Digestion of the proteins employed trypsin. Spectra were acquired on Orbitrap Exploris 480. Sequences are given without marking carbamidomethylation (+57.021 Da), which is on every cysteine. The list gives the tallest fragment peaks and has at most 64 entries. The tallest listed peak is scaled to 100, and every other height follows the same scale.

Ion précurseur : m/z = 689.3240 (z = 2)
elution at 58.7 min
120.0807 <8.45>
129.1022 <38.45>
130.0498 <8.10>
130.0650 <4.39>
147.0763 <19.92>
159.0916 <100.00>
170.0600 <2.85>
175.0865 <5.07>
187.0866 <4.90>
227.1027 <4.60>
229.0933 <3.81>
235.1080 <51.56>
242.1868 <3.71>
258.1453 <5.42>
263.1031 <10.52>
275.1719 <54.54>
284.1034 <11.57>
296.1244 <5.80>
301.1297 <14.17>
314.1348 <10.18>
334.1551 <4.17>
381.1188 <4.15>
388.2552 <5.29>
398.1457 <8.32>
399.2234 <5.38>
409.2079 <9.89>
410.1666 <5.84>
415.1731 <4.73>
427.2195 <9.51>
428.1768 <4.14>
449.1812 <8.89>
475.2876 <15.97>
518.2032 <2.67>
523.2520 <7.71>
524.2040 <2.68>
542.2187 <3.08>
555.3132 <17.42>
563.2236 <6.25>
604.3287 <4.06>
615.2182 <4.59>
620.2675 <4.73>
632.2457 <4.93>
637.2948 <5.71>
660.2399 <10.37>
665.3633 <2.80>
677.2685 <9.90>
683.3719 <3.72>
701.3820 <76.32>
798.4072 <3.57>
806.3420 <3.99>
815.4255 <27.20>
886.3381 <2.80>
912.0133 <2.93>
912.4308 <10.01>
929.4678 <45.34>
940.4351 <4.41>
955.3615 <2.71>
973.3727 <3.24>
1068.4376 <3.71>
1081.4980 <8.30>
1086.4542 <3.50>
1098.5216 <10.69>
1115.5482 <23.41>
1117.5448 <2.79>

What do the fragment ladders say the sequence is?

At charge 2+, a precursor m/z of 689.3240 gives a neutral mass of 1376.633 Da.

y series | from C-terminus | start H2O + H+ (19.018):
y1 147.0763: +128.0585 = Q
y2 275.1719: +128.0956 = K
y3 388.2552: +113.0833 = L/I
y4 475.2876: +87.0324 = S
y5 604.3287: +129.0411 = E
y6 701.3820: +97.0533 = P
y7 815.4255: +114.0435 = N
y8 929.4678: +114.0423 = N
y9 1115.5482: +186.0804 = W
Whole peptide (MH+) minus the last y ion: 262.09 = a mass that would fit D + F, or M + M

b series (read from the N-terminus; start 1.007, a proton):
b2 263.1031: +262.0958 = a mass that would fit D + F, or M + M
b3 449.1812: +186.0781 = W
b4 563.2236: +114.0424 = N
b5 677.2685: +114.0449 = N

Putting the steps together: [gap 262.0958]WNNPESLKQ. This is not a full sequence. Leu and Ile weigh the same, so both are written L.

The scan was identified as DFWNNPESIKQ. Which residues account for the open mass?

262.0958 = DF (calculated 262.095)
Its calculated mass is 1376.636 Da, and the precursor gives 1376.633.

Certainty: confident, 99%
Ion assignments:
147.0763: y1
275.1719: y2
388.2552: y3
475.2876: y4
604.3287: y5
701.3820: y6
815.4255: y7
929.4678: y8
1115.5482: y9
263.1031: b2
449.1812: b3
563.2236: b4
677.2685: b5
130.0498: y1-NH3
258.1453: y2-NH3
683.3719: y6-H2O
1098.5216: y9-NH3
660.2399: b5-NH3
886.3381: b7-NH3
973.3727: b8-NH3
1086.4542: b9-NH3
235.1080: a2
227.1027: int PE
229.0933: int NN
242.1868: int IK
296.1244: int PES-H2O
301.1297: int WN
314.1348: int PES
334.1551: int FW
415.1731: int WNN
427.2195: int PESI
428.1768: int NPES
555.3132: int PESIK
120.0807: imm F
159.0916: imm W